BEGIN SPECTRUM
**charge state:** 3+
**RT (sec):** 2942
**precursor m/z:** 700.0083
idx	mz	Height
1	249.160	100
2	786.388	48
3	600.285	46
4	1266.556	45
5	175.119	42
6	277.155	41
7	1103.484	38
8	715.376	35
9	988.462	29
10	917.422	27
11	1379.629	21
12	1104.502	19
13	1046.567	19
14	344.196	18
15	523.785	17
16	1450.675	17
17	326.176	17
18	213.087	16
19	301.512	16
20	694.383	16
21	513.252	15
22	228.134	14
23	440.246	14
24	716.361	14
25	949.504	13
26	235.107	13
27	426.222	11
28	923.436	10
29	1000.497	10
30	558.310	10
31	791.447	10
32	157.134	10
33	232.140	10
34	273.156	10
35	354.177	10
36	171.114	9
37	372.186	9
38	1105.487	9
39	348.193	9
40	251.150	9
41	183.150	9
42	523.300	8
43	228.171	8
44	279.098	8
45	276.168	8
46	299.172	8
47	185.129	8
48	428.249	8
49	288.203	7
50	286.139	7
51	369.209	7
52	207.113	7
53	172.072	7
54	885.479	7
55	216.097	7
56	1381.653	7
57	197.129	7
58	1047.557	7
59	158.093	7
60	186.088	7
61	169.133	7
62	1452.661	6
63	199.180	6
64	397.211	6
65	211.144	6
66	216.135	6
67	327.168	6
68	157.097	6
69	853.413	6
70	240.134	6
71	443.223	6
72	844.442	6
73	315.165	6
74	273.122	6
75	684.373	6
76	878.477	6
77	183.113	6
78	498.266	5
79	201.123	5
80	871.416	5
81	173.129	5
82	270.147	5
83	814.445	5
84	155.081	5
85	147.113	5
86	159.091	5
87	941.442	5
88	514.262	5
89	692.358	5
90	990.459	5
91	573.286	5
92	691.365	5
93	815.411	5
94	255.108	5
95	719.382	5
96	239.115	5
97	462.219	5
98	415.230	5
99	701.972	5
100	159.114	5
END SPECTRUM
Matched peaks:
175.119  y1 +R
232.140  y2 +G
426.222  y4 +GH
513.252  y5 +S
600.285  y6 +S
786.388  y8 +SV
917.422  y9 +M
988.462  y10 +A
1103.484  y11 +D
1266.556  y12 +Y
1379.629  y13 +L
1450.675  y14 +A
277.155  b2 +LY
348.193  b3 +A
719.382  b8
158.093  y1-NH3
814.445  b9-H2O
1381.653  b14-H2O
249.160  a2
157.097  int(GV)
157.134  int(AL-CO)
171.114  int(VA)
185.129  int(AL)
207.113  int(YA-CO)
216.097  int(AGS)
228.134  int(GVA)
235.107  int(YA)
273.122  int(AGSG)
279.098  int(YD)
315.165  int(SGVA)
Putative peptide: LYAGSGVALYDAMSVSSGHGR
Conf.: firm, 99%
Monoisotopic mass: 2096.9949 Da
Precursor mass error: +3.9 ppm
Matched intensity: 51%
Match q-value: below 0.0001
Measured neutral mass: 2097.003 Da
Order taken from the database: L1-Y2, G4-V7, S14-V15, G18-H19

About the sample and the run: Taxon: Streptomyces peucetius subsp. caesius. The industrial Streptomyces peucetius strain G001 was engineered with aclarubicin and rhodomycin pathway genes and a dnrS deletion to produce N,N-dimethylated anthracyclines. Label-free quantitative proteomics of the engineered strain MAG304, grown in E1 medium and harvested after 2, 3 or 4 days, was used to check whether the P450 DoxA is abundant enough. Digest: trypsin. The peptide ions were fragmented by HCD; the mass spectrometer was Q Exactive HF.